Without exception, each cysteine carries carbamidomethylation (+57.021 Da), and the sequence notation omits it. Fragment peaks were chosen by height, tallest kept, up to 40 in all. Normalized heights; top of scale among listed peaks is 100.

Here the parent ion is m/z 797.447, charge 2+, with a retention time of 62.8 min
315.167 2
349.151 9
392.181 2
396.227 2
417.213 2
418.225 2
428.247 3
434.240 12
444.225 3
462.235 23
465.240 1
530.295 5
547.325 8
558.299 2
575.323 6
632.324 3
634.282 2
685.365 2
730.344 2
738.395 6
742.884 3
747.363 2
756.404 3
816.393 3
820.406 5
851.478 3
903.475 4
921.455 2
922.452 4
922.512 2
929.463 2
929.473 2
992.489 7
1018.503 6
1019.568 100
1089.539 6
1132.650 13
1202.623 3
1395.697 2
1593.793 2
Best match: FSNIIPALYGFVPR (confidence 0.99)
Chemical formula: C78H116N18O18
Explained intensity: 71%
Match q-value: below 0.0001
Assignments:
315.167 2 int SNI
349.151 9 b3
392.181 2 unassigned
396.227 2 unassigned
417.213 2 unassigned
418.225 2 unassigned
428.247 3 unassigned
434.240 12 a4
444.225 3 b4-H2O
462.235 23 b4
465.240 1 unassigned
530.295 5 unassigned
547.325 8 a5
558.299 2 b5-NH3
575.323 6 b5
632.324 3 unassigned
634.282 2 unassigned
685.365 2 unassigned
730.344 2 unassigned
738.395 6 y6
742.884 3 unassigned
747.363 2 unassigned
756.404 3 unassigned
816.393 3 unassigned
820.406 5 unassigned
851.478 3 y7
903.475 4 unassigned
921.455 2 unassigned
922.452 4 unassigned
922.512 2 y8
929.463 2 unassigned
929.473 2 unassigned
992.489 7 unassigned
1018.503 6 unassigned
1019.568 100 b9
1089.539 6 unassigned
1132.650 13 y10
1202.623 3 unassigned
1395.697 2 unassigned
1593.793 2 unassigned
Another precursor seems to contribute: IYDANGLSLLTSFATSTDVAEAK, charge 3, m/z 796.41; its peaks: 392.181: b3, 632.324: y6, 634.282: b6, 747.363: b7, 820.406: y8, 921.455: y9, 992.489: y10

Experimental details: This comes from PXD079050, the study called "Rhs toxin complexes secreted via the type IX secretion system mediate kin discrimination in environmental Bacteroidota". This sample is of Chryseobacterium nematophagum origin. The digestion used trypsin. The instrument used was timsTOF HT.